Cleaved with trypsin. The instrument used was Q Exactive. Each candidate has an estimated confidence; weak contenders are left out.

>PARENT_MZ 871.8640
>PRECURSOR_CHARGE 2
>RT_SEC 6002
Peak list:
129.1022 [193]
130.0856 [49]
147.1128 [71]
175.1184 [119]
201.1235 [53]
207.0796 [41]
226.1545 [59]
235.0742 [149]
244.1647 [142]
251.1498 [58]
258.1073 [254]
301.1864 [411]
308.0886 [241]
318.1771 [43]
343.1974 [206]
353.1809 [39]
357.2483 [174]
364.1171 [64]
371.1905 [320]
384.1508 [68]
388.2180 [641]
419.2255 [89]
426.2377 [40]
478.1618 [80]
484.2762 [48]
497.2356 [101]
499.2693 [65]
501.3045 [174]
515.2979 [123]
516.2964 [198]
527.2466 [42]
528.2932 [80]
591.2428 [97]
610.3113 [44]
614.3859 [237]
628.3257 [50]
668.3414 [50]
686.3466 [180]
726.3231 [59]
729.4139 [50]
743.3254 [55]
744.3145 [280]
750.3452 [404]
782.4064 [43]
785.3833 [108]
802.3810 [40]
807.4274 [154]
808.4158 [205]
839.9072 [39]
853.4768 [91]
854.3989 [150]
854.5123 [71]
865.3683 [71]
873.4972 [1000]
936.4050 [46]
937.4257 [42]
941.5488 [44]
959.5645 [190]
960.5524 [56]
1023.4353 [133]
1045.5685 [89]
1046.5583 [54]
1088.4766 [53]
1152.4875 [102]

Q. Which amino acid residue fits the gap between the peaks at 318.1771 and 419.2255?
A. Here the gap is 101.0484, a match for threonine (T) with its residue mass of 101.0477.

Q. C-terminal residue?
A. Lysine, symbol K.

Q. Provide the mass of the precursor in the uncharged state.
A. 1741.713 Da, i.e. (m/z − 1.00728) × 2.

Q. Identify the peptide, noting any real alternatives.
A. M[Oxidation]SENLESADPSM[Oxidation]TGNK 0.99

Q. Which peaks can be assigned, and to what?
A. 129.1022 y1-18 | 130.0856 y1-17 | 147.1128 y1 | 207.0796 a2 | 235.0742 b2 | 318.1771 y3 | 364.1171 b3 | 419.2255 y4 | 478.1618 b4 | 527.2466 b5-64 | 591.2428 b5 | 686.3466 y7-64 | 743.3254 b7-64 | 750.3452 y7 | 865.3683 y8 | 936.4050 y9 | 1023.4353 y10 | 1152.4875 y11

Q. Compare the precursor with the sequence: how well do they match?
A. Theoretical m/z = 871.8640, thus error = 0.0 ppm.